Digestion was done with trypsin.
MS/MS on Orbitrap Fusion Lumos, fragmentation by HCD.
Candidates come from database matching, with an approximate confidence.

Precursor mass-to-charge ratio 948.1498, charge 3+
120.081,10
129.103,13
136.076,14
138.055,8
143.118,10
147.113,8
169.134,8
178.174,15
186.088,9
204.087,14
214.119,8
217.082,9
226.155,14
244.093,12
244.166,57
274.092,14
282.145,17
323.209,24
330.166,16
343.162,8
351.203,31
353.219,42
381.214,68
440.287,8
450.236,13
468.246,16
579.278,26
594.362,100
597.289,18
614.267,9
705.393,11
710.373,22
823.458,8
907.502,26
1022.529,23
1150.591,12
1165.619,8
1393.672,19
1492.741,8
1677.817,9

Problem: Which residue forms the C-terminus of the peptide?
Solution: Lysine, written K.

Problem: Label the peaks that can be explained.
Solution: 594.362 = y(6), 381.214 = b(4), 244.166 = y(2), 353.219 = a(4), 351.203 = int PGPV, 579.278 = b(6)-H2O, 907.502 = y(10), 1022.529 = y(11), 710.373 = b(7), 1393.672 = y(14), 597.289 = b(6), 282.145 = b(3), 330.166 = int SEL, 468.246 = b(5), 226.155 = y(2)-H2O, 129.103 = y(1)-H2O, 450.236 = b(5)-H2O, 244.093 = int EN, 1150.591 = y(12), 705.393 = y(7)-NH3, 1677.817 = y(17), 186.088 = int GQ, 217.082 = int SE, 214.119 = int NV, 147.113 = y(1), 1165.619 = b(11), 343.162 = int ENV, 440.287 = y(4), 1492.741 = y(15), 823.458 = b(8)

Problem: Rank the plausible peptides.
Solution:
1. (pyro)-QVAVSELLENVGQVNEQDGGAQPGPVPK [99%]

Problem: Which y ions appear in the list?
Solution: y1, y2, y4, y6, y10, y11, y12, y14, y15 and y17.

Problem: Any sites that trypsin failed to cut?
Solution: Zero.